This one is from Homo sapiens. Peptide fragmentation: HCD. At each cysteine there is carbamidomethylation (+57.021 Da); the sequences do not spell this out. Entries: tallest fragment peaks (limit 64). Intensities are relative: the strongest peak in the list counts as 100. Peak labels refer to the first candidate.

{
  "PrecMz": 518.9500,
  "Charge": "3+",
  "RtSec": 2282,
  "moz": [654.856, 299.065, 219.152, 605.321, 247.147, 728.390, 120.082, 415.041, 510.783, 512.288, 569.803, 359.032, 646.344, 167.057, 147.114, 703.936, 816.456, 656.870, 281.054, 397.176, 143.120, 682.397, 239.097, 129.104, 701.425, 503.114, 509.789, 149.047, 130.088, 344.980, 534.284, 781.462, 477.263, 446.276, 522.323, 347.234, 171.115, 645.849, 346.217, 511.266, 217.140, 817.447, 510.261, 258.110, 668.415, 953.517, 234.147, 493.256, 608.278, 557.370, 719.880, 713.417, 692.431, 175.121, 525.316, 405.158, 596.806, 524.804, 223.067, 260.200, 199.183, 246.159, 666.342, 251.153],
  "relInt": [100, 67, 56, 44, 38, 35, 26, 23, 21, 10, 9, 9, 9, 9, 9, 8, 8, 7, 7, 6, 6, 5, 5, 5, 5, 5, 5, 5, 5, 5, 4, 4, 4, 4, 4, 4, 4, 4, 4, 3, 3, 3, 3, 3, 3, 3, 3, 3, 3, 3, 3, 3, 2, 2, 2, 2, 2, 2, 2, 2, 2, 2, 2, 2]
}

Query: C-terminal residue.
K = lysine.

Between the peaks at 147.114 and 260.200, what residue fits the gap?
Taking the difference yields 113.086, in agreement with leucine or isoleucine (L/I), residue mass 113.084.

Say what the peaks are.
147.11	y1
260.20	y2
347.23	y3
557.37	y5
701.43	y7
816.46	y8
953.52	y9
477.26	y9²⁺
534.28	y10²⁺
569.80	y11²⁺
605.32	y12²⁺
654.86	y13²⁺
728.39	y14²⁺
247.15	b2
346.22	b3
129.10	y1-H2O
130.09	y1-NH3
596.81	y12-NH3²⁺
645.85	y13-H2O²⁺
646.34	y13-NH3²⁺
719.88	y14-NH3²⁺
219.15	a2
143.12	VA-CO internal
171.12	VA internal
120.08	imm(F)

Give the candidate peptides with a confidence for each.
VFVAANHN(+0.98)GSPLSIK [99%]

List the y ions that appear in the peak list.
y1, y2, y3, y5, y7, y8, y9, y10, y11, y12, y13 and y14.